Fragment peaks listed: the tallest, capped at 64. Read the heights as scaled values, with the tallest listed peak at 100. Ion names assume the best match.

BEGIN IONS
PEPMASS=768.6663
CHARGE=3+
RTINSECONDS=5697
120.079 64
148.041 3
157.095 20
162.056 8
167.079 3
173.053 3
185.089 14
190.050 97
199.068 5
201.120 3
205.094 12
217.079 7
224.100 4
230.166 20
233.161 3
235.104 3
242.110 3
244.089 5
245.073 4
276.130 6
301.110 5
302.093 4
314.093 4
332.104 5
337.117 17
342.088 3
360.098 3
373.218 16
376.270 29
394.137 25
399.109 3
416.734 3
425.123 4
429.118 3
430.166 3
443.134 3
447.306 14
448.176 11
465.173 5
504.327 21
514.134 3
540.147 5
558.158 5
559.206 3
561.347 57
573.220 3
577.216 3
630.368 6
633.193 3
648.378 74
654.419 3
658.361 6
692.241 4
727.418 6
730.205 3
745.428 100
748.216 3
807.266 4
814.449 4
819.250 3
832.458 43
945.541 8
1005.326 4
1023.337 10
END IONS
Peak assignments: 376.270 y_1 +K(tmt) | 447.306 y_2 +A | 504.327 y_3 +G | 561.347 y_4 +G | 648.378 y_5 +S | 745.428 y_6 +P | 373.218 y_6²⁺ | 832.458 y_7 +S | 416.734 y_7²⁺ | 945.541 y_8 +L | 190.050 b_1 +(ac)-M(ox) | 337.117 b_2 +F | 394.137 b_3 +G | 465.173 b_4 +A | 630.368 y_5-H2O | 727.418 y_6-H2O | 814.449 y_7-H2O | 573.220 b_6-CH4SO | 162.056 a_1 | 157.095 internal SP-CO | 167.079 internal SP-H2O | 173.053 internal GD | 185.089 internal SP | 199.068 internal DT-H2O | 201.120 internal LS | 205.094 internal FG | 217.079 internal DT | 224.100 internal PSG-H2O | 242.110 internal PSG | 244.089 internal AGD | 245.073 internal DE | 276.130 internal FGA | 301.110 internal GAGD | 302.093 internal GDE | 314.093 internal DDT-H2O | 332.104 internal DDT | 342.088 internal DED-H2O | 360.098 internal DED | 120.079 imm. F | 230.166 cleaved tag
Call: (ac)-M(ox)FGAGDEDDTDFLSPSGGAK(tmt)
Posterior probability: 99%
PTMs: acetylation on the N-terminus, oxidation on M1 and a TMT 6/10/11-plex tag on K20 | Theoretical neutral mass: 2303.0103 Da | Precursor mass error: -14.4 ppm | Backbone bonds with an ion: 12 of 19 | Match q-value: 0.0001 | From protein: FK506-binding protein 15 (Fkbp15, Q6P9Q6) | Position in protein: 1-20 | Residues the ladder does not order: G5-F12

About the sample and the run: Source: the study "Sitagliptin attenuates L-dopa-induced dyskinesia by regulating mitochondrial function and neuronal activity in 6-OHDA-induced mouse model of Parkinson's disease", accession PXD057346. Species sampled: Mus musculus. Cleavage enzyme: trypsin. Spectra were recorded on Orbitrap Exploris 240 using HCD fragmentation.